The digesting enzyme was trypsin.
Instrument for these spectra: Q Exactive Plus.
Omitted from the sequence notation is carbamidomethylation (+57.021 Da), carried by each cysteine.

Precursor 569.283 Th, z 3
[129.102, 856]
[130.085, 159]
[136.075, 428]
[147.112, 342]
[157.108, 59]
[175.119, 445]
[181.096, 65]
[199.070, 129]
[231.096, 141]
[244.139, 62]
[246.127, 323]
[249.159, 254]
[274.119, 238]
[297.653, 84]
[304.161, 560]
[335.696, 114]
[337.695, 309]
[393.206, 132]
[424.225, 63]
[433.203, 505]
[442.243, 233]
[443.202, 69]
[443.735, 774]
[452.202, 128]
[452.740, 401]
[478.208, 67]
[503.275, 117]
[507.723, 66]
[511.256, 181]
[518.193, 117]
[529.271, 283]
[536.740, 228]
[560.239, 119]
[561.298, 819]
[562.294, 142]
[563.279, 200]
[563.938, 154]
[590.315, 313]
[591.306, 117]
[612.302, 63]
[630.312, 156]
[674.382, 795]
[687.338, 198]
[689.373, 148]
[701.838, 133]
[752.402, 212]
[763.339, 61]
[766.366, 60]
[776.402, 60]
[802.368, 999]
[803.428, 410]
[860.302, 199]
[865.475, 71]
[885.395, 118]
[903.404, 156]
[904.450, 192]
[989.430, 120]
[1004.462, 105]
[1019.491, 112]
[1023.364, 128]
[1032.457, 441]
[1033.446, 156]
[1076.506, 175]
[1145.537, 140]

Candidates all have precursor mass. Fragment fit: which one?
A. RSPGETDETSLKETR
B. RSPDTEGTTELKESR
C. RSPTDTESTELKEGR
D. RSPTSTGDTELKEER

RSPTSTGDTELKEER, choice D. Per candidate, the matched b and y ions number 3 for A, 3 for B, 5 for C and 21 for D.

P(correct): 99%
Peak assignments: y(1) at 175.119 | y(2) at 304.161 | y(3) at 433.203 | y(4) at 561.298 | y(5) at 674.382 | y(5)^2 at 337.695 | y(6) at 803.428 | y(7)^2 at 452.740 | y(8) at 1019.491 | y(9) at 1076.506 | b(2) at 244.139 | b(4) at 442.243 | b(5) at 529.271 | b(6) at 630.312 | b(7) at 687.338 | b(8) at 802.368 | b(9) at 903.404 | b(10) at 1032.457 | b(11) at 1145.537 | b(13)^2 at 701.838 | b(14)^2 at 766.366 | y(1)-18 at 157.108 | y(6)-18^2 at 393.206 | y(7)-18^2 at 443.735 | b(4)-18 at 424.225 | b(5)-18 at 511.256 | b(6)-18 at 612.302 | b(9)-18 at 885.395 | b(9)-18^2 at 443.202 | b(10)-18^2 at 507.723 | a(10) at 1004.462 | precursor-18^3 at 563.279 | internal TE at 231.096